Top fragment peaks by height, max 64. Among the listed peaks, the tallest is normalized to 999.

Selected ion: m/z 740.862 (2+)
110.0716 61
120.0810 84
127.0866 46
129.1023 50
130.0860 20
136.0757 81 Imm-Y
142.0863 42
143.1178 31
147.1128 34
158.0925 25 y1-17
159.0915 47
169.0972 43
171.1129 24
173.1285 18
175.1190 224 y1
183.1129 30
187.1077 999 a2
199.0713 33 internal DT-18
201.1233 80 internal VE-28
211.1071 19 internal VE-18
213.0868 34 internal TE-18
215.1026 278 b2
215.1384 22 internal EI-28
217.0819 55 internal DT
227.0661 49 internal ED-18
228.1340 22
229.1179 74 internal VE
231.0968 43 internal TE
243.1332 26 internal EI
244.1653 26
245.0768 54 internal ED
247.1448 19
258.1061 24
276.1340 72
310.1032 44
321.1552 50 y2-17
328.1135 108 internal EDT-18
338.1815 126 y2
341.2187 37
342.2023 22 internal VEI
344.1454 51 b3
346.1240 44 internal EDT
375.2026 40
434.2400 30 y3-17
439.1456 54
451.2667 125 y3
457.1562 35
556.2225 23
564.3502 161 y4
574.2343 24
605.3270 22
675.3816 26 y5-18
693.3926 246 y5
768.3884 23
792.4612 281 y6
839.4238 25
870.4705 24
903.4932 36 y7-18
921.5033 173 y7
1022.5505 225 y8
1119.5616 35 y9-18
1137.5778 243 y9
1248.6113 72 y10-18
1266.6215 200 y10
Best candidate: DVEDTEVEILYR - 99%
Formula: C64H101N15O25; Theoretical neutral mass: 1479.7093 Da; Matched intensity: 81%; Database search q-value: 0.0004; Measured neutral mass: 1479.709 Da; Residues whose order the peaks leave open: D1-V2

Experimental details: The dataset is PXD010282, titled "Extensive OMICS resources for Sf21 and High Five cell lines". The study's record names Spodoptera frugiperda and Trichoplusia ni. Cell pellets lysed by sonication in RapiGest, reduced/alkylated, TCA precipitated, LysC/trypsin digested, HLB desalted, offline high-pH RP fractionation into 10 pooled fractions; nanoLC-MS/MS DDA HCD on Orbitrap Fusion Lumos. Recorded for this sample: strain: Sf21; material: cells; extract: tryptic peptides, high pH reversed-phase prefractionated; method: MaxQuant Andromeda peak list, HCD FTMS. Digested with trypsin. Charge deconvolution was applied to those fragments whose charge was readable.